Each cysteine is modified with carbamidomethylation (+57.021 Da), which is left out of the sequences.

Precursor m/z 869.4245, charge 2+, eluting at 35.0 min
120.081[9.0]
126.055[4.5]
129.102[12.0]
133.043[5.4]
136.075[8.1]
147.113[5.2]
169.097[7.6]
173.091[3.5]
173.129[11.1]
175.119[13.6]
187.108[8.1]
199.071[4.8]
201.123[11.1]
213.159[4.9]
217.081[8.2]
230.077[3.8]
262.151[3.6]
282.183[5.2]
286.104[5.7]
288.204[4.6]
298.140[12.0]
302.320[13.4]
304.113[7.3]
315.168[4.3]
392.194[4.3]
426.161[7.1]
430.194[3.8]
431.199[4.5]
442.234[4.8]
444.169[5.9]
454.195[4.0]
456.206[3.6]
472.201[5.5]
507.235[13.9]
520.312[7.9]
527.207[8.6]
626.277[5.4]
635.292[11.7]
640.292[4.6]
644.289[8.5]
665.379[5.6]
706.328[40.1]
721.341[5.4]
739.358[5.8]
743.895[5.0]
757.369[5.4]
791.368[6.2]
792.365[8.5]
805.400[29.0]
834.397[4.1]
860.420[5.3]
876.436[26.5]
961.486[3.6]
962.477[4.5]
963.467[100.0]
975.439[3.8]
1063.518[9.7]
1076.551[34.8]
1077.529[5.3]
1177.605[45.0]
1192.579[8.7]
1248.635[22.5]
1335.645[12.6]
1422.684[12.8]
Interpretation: VSESSATISAVAQNMSR (99%)
Modifications: none
Precursor mass error: -1.1 ppm
Share of listed intensity explained: 64%
Bond coverage: 12 of 16
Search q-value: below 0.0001
Fragment assignments:
175.12: y1
262.15: y2
507.24: y4
635.29: y5
706.33: y6
805.40: y7
876.44: y8
963.47: y9
1076.55: y10
1177.61: y11
1248.64: y12
187.11: b2
169.10: b2-H2O
298.14: b3-H2O
472.20: b5-H2O
644.29: b7-H2O
757.37: b8-H2O
860.42: precursor-H2O 2+
173.09: internal AT
173.13: internal IS-CO
199.07: internal SE-H2O
201.12: internal IS
217.08: internal SE
286.10: internal SES-H2O
304.11: internal SES

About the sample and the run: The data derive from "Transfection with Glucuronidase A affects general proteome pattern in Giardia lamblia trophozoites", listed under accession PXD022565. Organism of origin: Giardia duodenalis assemblage B. Conditions of this sample: strain: WBC6; material: trophozoites; genotype: wild type (untransfected); medium: modified TYI-S-33. Proteins were digested with trypsin. The fragmentation method was HCD, and the measurements were made on Q Exactive HF.